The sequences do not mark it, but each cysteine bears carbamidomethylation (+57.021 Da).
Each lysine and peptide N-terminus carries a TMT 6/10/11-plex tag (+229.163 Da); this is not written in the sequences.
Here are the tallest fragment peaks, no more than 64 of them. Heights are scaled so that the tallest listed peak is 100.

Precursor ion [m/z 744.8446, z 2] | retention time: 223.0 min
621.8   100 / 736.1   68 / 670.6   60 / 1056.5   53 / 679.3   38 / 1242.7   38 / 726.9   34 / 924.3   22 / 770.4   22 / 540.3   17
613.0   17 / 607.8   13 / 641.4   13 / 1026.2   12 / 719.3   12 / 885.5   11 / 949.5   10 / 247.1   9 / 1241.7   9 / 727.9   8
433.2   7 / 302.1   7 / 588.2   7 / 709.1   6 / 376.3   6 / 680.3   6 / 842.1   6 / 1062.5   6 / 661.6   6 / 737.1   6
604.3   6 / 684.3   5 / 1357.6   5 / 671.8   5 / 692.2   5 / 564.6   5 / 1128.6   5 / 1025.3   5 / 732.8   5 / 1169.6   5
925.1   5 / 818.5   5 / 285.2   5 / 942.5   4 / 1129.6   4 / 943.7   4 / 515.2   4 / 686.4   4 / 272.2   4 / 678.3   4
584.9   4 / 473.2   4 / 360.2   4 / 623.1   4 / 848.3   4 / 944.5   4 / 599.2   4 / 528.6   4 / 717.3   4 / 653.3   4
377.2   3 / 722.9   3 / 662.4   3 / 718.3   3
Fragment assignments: {"247.1": "y2+ +DL", "433.2": "y3+ +W", "604.3": "y5+ +GN", "719.3": "y6+ +D", "848.3": "y7+ +E", "949.5": "y8+ +T", "377.2": "b1+ +F", "540.3": "b2+ +Y", "641.4": "b3+ +T", "770.4": "b4+ +E", "885.5": "b5+ +D", "942.5": "b6+ +G", "1056.5": "b7+ +N", "1242.7": "b8+ +W", "1357.6": "b9+ +D", "924.3": "b6-H2O+", "736.1": "precursor-H2O++"}
Putative IDs:
1. FYTEDGNWDL (confident)
Calculated mass: 1487.6772 Da; Precursor error: -1.7 ppm; Backbone bonds with an ion: 9 of 9; Specificity: one end was not made by the enzyme; Order taken from the database: none

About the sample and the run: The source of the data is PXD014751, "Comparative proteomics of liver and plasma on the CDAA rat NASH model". Organism: Rattus norvegicus. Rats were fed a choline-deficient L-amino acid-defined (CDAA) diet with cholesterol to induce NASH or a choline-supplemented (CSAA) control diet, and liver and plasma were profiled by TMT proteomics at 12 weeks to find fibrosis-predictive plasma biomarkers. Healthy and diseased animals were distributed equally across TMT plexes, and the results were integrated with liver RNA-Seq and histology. Sample details: strain: Han Wistar (RjHan:WI); time: 12 weeks on diet; diet: CDAA and CSAA animals mixed in one TMT plex. The sample was digested using trypsin. Which instrument and fragmentation? Orbitrap Fusion Lumos and CID. Fragments were measured at unit resolution, so match them within 0.5 m/z.